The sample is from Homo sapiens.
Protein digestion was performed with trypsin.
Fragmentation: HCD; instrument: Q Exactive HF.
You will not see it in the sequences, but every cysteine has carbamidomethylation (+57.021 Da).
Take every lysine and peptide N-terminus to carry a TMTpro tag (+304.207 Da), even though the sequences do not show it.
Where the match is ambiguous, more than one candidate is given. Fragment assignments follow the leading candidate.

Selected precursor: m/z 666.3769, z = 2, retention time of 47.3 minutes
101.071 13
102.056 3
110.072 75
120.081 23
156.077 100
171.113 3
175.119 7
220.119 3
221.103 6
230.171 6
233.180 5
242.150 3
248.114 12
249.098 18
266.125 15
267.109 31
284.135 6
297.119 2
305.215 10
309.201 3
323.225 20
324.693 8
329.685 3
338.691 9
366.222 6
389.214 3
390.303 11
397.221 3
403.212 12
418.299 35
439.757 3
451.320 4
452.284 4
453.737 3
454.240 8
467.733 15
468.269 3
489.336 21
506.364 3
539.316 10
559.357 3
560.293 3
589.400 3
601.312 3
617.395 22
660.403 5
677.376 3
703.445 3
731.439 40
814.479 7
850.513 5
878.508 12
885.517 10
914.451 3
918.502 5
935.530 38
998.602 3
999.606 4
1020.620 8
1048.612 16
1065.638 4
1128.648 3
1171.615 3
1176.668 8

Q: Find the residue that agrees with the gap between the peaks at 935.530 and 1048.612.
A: The two peaks differ by 113.082; this matches leucine or isoleucine (L/I), residue mass 113.084.

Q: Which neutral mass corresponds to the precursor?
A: Applying (m/z − 1.00728) × 2 yields 1330.739 Da.

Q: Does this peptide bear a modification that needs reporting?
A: No, nothing to report.

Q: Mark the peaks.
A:
mz,ion
101.071,imm(Q)
110.072,imm(H)
120.081,imm(F)
156.077,y1
171.113,int GL
242.150,int LQ
266.125,y2-H2O
267.109,y2-NH3
284.135,y2
305.215,intact tag
390.303,a1
397.221,y3
418.299,b1
454.240,y4
489.336,b2
589.400,a3
601.312,y5
617.395,b3
703.445,a4
731.439,b4
850.513,a5
878.508,b5
914.451,y8
918.502,b6-NH3
935.530,b6
1020.620,a7
1048.612,b7
1176.668,b8

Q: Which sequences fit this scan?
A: IAQNFGLQH - 0.99

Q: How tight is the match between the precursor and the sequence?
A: Theoretical m/z = 666.3732, thus error = +5.6 ppm.

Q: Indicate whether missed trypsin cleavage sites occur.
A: It has none.

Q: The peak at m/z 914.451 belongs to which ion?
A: m/z 914.451 = y8; the last 8 residues (AQNFGLQH), charge 1+.

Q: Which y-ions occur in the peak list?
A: y1, y2, y3, y4, y5 and y8.